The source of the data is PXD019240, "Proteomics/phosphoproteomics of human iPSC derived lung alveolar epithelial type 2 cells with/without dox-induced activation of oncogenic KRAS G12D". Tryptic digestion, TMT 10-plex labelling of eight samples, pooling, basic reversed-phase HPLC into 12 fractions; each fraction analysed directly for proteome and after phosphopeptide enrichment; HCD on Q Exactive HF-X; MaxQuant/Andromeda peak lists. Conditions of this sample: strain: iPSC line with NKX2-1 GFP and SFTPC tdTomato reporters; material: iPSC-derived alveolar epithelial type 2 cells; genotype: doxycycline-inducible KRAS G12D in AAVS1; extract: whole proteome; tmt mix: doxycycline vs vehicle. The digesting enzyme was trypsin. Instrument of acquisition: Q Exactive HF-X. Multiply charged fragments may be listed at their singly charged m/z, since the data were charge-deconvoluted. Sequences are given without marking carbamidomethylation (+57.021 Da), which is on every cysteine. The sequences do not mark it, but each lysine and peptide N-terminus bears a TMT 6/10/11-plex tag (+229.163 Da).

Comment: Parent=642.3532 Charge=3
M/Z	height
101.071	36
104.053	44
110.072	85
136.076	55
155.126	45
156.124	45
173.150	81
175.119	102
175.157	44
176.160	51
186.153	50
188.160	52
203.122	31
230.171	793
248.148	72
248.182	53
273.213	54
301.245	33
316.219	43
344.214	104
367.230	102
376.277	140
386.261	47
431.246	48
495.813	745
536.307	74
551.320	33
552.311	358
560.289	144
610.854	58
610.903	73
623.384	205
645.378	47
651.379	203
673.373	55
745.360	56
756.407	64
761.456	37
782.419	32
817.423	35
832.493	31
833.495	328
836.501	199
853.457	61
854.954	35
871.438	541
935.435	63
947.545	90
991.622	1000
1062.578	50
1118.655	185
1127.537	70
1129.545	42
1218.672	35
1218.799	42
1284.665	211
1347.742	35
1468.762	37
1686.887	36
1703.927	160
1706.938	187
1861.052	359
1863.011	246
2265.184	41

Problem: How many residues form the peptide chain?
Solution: 10 residues in total.

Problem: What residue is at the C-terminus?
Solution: Residue: lysine (K).

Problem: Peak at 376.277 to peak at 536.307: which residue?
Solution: Taking the difference yields 160.030, in agreement with cysteine (C) with carbamidomethylation, residue mass 160.031.

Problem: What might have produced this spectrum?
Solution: NSELM(+15.99)DPKCK
Confidence: 99%
Lower-ranked matches: none

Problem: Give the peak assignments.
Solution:
- 376.28: y1
- 536.31: y2
- 495.81: y4(2+)
- 344.21: b1
- 431.25: b2
- 560.29: b3
- 673.37: b4
- 935.44: b6
- 782.42: y9-18(2+)
- 756.41: b5-64
- 871.44: b6-64
- 316.22: a1
- 645.38: a4
- 104.05: Imm-M
- 230.17: tag ion